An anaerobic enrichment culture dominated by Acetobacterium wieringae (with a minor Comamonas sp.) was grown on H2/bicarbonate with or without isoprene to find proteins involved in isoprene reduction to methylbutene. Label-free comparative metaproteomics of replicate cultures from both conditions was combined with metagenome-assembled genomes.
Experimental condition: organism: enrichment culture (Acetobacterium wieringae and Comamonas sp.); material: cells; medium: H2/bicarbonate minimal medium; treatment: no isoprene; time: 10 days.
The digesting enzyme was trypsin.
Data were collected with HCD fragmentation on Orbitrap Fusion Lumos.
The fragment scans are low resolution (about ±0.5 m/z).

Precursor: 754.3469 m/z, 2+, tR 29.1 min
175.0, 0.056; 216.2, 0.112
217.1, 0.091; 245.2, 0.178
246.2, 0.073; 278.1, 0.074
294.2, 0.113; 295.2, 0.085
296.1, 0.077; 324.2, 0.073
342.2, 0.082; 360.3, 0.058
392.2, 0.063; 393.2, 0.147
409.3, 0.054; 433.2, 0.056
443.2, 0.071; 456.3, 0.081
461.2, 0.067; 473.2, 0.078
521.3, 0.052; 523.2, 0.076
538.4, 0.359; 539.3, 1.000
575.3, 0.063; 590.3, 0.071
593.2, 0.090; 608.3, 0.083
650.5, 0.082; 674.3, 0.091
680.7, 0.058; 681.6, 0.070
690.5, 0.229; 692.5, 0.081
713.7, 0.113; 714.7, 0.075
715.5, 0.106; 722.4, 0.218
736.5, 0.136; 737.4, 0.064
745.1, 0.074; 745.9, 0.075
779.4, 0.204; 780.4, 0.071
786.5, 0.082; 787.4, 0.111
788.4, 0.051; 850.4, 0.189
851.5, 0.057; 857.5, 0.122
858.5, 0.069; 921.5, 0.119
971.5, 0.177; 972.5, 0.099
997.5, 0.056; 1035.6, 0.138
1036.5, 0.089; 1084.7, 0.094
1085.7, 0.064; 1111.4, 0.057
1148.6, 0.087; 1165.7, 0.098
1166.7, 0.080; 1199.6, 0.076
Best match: M[Oxidation]PDLNAASVEAAM[Oxidation]R
Certainty: high
Could also be: none
Molecular formula: C60H102N18O23S2 | Theoretical neutral mass: 1506.6807 Da | Error: -0.9 ppm | Matched intensity: 26% | Bonds covered: 10 of 13
Fragment annotation:
- y1, 175.0
- y3, 393.2
- y5, 593.2
- y6, 692.5
- y7, 779.4
- y8, 850.4
- y9, 921.5
- y9(2+), 461.2
- y10, 1035.6
- y11, 1148.6
- b2, 245.2
- b3, 360.3
- b4, 473.2
- y6-18, 674.3
- b3-18, 342.2
- y7 isotope, 780.4
- y8 isotope, 851.5
- y10 isotope, 1036.5